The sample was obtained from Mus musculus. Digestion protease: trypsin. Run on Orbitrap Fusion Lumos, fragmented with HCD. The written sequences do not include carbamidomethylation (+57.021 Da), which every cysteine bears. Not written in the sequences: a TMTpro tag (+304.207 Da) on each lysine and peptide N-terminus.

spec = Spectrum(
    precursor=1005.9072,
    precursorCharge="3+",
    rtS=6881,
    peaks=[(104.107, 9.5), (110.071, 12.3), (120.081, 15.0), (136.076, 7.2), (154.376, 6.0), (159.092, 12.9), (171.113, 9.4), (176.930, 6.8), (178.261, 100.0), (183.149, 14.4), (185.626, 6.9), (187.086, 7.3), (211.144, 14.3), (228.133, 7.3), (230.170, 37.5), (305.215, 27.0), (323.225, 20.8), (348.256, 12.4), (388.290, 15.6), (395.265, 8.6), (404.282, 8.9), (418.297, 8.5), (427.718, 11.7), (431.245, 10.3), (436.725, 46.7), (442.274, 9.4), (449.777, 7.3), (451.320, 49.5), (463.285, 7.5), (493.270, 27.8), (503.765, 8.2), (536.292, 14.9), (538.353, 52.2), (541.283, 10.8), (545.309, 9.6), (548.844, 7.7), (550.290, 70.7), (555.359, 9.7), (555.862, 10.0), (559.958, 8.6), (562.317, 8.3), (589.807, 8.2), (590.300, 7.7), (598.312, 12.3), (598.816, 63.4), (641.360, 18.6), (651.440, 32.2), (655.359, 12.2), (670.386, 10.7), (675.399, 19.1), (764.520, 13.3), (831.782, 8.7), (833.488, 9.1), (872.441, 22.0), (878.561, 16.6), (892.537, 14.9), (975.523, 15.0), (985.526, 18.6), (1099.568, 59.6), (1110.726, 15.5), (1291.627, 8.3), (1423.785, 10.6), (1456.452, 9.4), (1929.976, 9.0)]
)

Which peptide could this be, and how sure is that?
HLDSDLNPLLAVGNCTLNLLSK [highly likely]

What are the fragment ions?
110.07 → immonium H
171.11 → int AV
183.15 → int PL-CO
211.14 → int PL
228.13 → int LN
305.22 → intact tag
395.27 → int PLLA
427.72 → b5-H2O^2
436.73 → b5^2
442.27 → b1
451.32 → y1
493.27 → b6^2
538.35 → y2
541.28 → b7-H2O^2
550.29 → b7^2
555.36 → b2
589.81 → b8-H2O^2
590.30 → b8-NH3^2
598.82 → b8^2
651.44 → y3
655.36 → b9^2
670.39 → b3
764.52 → y4
872.44 → b5
878.56 → y5
985.53 → b6
1099.57 → b7
1423.79 → y10

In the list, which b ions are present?
b1, b2, b3, b5, b6, b7, b8 and b9.

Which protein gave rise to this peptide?
Aldehyde oxidase 1 (Aox1, O54754), residues 362 to 383.

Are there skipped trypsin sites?
The peptide contains none.